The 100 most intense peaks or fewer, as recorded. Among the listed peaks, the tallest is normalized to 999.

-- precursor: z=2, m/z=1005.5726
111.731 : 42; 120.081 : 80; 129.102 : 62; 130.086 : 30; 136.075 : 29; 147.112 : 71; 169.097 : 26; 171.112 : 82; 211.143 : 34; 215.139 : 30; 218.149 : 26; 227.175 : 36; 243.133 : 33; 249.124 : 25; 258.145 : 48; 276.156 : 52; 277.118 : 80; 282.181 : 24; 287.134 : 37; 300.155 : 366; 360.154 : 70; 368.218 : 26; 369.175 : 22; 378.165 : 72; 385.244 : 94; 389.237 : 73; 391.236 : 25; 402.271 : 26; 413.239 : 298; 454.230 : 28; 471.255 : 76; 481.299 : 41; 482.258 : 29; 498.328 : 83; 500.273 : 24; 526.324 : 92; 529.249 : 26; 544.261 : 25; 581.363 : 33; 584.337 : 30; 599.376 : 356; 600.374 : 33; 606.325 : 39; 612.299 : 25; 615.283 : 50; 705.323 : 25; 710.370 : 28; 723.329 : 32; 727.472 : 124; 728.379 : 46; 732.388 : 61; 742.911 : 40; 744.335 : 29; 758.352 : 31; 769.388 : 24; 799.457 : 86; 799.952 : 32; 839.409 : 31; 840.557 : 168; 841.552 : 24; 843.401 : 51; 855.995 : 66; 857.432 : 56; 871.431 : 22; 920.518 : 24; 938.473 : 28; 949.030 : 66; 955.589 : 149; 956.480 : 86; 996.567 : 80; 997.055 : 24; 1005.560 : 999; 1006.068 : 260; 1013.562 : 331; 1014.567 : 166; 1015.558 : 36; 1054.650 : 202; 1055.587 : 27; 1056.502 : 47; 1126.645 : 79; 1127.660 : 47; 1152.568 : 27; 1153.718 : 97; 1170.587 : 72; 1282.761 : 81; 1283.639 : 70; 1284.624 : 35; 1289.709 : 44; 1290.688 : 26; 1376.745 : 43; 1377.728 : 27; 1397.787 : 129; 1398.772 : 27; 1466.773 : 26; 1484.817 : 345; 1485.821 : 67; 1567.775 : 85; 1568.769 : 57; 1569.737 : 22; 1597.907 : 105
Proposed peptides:
1. IGELLSDEVVDLKPILEK, almost certain
PTMs: none; Formula: C91H156N20O30; Theoretical neutral mass: 2009.1296 Da; Bond coverage: 16 of 17; Protein: Sigma 54 modulation/S30EA ribosomal protein C-terminal domain-containing protein (AXG93_1513s1140, A0A176W9G9); Taxon: Marchantia polymorpha; Residues whose order the peaks leave open: P14-I15
Fragment annotation: 300.155: b3+, 599.376: y5+, 1484.817: y13+, 413.239: b4+, 1054.650: y9+, 840.557: y7+, 955.589: y8+, 1397.787: y12+, 727.472: y6+, 1597.907: y14+, 1153.718: y10+, 385.244: a4+, 526.324: b5+, 799.457: y14++, 956.480: b9+, 498.328: a5+, 171.112: b2+, 1282.761: y11+, 996.567: prec-H2O++, 389.237: y3+, 1170.587: b11+, 147.112: y1+, 1485.821: y13+ isotope, 855.995: y15++, 949.030: y17++, 129.102: y1-H2O+, 857.432: b8+, 276.156: y2+, 258.145: y2-H2O+, 728.379: b7+, 742.911: y13++, 227.175: internal-LL, 211.143: internal-PI, 243.133: internal-EL, 600.374: y5+ isotope, 581.363: y5-H2O+, 799.952: y14++ isotope, 839.409: b8-H2O+, 130.086: y1-NH3+, 215.139: internal-EL-CO, 938.473: b9-H2O+, 710.370: b7-H2O+, 1152.568: b11-H2O+, 920.518: y16++, 997.055: prec-NH3++

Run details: The sample is from Marchantia polymorpha. Experimental condition: run type: fraction series; material: thallus with rhizoids; pooled conditions: Tak-1, Tak-2, Mpfer-1, Mpmri-1; extract: strong cation exchange fractionation; fraction: SCX fraction 7. Digestion: trypsin. The measurements used Q Exactive Plus as the mass spectrometer and HCD for fragmentation.